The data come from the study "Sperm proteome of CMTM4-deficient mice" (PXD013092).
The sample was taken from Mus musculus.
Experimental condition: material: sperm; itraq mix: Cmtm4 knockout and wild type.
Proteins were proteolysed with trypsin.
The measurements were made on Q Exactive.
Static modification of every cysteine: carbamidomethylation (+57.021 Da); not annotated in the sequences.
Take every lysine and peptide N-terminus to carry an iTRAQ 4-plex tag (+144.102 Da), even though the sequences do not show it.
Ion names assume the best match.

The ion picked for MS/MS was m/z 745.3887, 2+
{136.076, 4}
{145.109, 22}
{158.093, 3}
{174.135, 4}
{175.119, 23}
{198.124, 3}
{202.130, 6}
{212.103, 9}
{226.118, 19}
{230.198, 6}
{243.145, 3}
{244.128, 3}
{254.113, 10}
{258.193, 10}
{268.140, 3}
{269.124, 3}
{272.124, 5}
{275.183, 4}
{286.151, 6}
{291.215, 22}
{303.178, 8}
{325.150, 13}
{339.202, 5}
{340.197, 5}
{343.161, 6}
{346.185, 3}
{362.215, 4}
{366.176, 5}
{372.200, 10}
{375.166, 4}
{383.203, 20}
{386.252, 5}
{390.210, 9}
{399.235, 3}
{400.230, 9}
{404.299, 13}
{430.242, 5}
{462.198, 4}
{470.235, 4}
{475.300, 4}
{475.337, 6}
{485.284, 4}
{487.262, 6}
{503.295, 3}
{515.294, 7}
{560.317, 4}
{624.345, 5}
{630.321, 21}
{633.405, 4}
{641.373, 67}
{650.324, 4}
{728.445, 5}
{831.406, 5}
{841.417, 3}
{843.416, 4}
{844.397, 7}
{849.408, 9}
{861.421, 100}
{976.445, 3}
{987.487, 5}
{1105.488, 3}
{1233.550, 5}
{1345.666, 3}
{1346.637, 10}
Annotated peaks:
mz,ion
175.119,y1
641.373,y5
987.487,y9
202.130,b1
303.178,b2
390.210,b3
503.295,b4
560.317,b5
849.408,b8
158.093,y1-NH3
286.151,y2-NH3
399.235,y3-NH3
624.345,y5-NH3
372.200,b3-H2O
485.284,b4-H2O
174.135,a1
275.183,a2
362.215,a3
475.300,a4
339.202,int(PQL)
145.109,cleaved tag
Sequences that fit:
#1 GTSLGSSDPQLQR	99%
Formula: C58[13C]3H104N19[15N]O23
Calculated mass: 1488.7654 Da
Intensity explained: 35%
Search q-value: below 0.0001
Residues the ladder does not order: S6-D8, P9-Q12